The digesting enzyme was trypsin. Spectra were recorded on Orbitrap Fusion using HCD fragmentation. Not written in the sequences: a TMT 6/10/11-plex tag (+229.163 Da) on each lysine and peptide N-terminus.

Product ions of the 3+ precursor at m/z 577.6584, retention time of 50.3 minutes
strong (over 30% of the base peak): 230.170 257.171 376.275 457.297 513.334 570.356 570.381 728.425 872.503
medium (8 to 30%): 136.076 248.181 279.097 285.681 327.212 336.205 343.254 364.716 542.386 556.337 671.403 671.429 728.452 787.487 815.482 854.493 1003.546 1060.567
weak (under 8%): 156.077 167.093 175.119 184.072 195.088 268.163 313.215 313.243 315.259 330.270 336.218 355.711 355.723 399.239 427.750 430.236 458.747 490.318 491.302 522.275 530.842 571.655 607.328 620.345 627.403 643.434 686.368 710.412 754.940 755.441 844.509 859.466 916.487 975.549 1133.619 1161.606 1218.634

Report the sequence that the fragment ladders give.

Precursor record: m/z 577.6584 | charge 3+ | neutral mass 1729.953 Da.

y ladder (C-terminus first), start = water + proton (19.018):
y1 376.275: +357.257 = K(+229.16)
y2 513.334: +137.059 = H
y3 570.356: +57.022 = G
y4 671.403: +101.047 = T
y5 728.425: +57.022 = G
y6 859.466: +131.041 = M
y7 916.487: +57.021 = G
MH+ - last y ion: 814.47 = a gap, not read here

Starting from a proton (1.007), the b series reads from the N-terminus:
b1 343.254: +342.247 = L/I with the terminal +229.16
b2 457.297: +114.043 = N
b3 570.381: +113.084 = L/I
b4 671.429: +101.048 = T
b5 728.452: +57.023 = G
b6 815.482: +87.030 = S
b7 872.503: +57.021 = G
b8 1003.546: +131.043 = M
b9 1060.567: +57.021 = G
b10 1161.606: +101.039 = T
b11 1218.634: +57.028 = G
What remains between the final b ion and the whole peptide (MH+, less water)? 494.32 = a gap that fits H + K(+229.16) (order open)

Matched peptide: LNLTGSGMGTGHK. Calculated mass: 1729.955 Da. The masses do not tell L from I, so that choice is not read from the ladders.

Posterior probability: 99%
Ion assignments:
  167.093 GH-CO internal
  195.088 GH internal
  230.170 tag ion
  257.171 y2 2+
  285.681 y3 2+
  315.259 a1
  336.205 y4 2+
  343.254 b1
  355.711 y5-H2O 2+
  364.716 y5 2+
  376.275 y1
  430.236 y6 2+
  457.297 b2
  458.747 y7 2+
  513.334 y2
  542.386 a3
  570.356 y3
  570.381 b3
  571.655 precursor-H2O 3+
  643.434 a4
  671.403 y4
  671.429 b4
  710.412 y5-H2O
  728.425 y5
  728.452 b5
  787.487 a6
  815.482 b6
  844.509 a7
  854.493 b7-H2O
  859.466 y6
  872.503 b7
  916.487 y7
  975.549 a8
  1003.546 b8
  1060.567 b9
  1133.619 a10
  1161.606 b10
  1218.634 b11